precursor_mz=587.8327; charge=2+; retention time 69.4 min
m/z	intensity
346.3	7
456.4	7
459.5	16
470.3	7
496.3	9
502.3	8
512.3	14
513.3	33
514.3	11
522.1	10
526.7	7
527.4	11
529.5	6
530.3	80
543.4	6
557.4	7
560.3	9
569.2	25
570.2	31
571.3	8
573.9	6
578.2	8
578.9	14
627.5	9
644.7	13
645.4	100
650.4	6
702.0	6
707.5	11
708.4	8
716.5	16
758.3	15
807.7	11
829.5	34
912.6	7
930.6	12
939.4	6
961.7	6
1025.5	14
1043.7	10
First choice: SSELLDALTIL
Certainty: very high, 99%
Elemental formula: C52H91N11O19 | Monoisotopic mass: 1173.6493 Da | Precursor mass error: +1.3 ppm | Cleavages seen: 6 of 10 | Neutral mass: 1173.651 Da | Peptide ends: one end was not made by the enzyme
Fragment assignments: 346.3 [y(3)] | 459.5 [y(4)] | 502.3 [a(5)] | 512.3 [b(5)-H2O] | 530.3 [y(5) or b(5)] | 578.9 [parent-H2O 2+] | 627.5 [b(6)-H2O or y(6)-H2O] | 645.4 [y(6)] | 716.5 [b(7)] | 758.3 [y(7)] | 829.5 [b(8)] | 912.6 [b(9)-H2O] | 930.6 [b(9)] | 1025.5 [b(10)-H2O] | 1043.7 [b(10)]

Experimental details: Source species: Bacillus subtilis subsp. subtilis str. 168. The sample: strain: 168 trp+; material: cells (intracellular proteins); extract: Lys-C digest; method: LTQ Orbitrap Elite, CID. MS2 fragmentation method: CID. Fragment tolerance: 0.5 m/z.